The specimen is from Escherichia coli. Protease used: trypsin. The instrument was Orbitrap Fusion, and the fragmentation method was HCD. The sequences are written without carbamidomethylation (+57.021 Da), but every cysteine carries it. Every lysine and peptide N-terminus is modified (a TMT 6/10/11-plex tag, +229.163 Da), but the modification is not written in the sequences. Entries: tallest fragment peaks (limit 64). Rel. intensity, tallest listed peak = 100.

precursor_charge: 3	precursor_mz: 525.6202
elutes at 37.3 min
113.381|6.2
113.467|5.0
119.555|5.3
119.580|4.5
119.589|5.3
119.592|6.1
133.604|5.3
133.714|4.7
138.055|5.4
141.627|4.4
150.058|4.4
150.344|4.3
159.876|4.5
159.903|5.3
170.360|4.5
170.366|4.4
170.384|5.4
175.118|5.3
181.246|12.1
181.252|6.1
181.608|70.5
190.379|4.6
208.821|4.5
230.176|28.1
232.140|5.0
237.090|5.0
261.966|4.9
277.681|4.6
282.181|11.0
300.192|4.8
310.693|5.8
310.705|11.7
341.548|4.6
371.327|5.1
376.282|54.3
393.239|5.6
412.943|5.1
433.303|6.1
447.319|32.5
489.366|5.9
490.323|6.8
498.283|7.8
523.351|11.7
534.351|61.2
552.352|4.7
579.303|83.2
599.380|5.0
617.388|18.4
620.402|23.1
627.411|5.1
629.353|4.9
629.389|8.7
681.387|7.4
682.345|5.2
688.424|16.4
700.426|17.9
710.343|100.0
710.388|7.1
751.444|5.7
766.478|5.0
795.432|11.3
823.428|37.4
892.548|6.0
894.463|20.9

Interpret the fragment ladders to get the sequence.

Charge 3+ and m/z 525.6202 put the neutral mass of the precursor at 1573.839 Da.

y series, C-terminal residue first, counted from water plus a proton (19.018):
y1 376.282: +357.264 = K(+229.16)
y2 447.319: +71.037 = A
y3 534.351: +87.032 = S
y4 681.387: +147.036 = M(+15.99)
From the final y ion to the full peptide (MH+): 893.46 = a gap that this step does not resolve

The b series goes from the N-terminus, and its starting value is a proton (1.007):
b1 393.239: +392.232 = Y with the terminal +229.16
b? 579.303: +186.064 = a gap that could be W, or A + D, or E + G
b? 710.343: +131.040 = M
b? 823.428: +113.085 = L/I
b? 894.463: +71.035 = A

So far the sequence reads Y<gap 186.064>MLAM[+15.9949]SAK, with masses in place of the unread parts. L is written for L/I.

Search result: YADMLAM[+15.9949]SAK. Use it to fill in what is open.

186.064 = AD (calculated 186.064)
Peptide mass: 1573.825 Da (calculated).

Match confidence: very high, 99%
Identified fragments:
  376.282 y1
  393.239 b1
  447.319 y2
  534.351 y3
  579.303 b3
  617.388 y4-CH4SO
  681.387 y4
  682.345 a4
  688.424 y5-CH4SO
  710.343 b4
  795.432 a5
  823.428 b5
  894.463 b6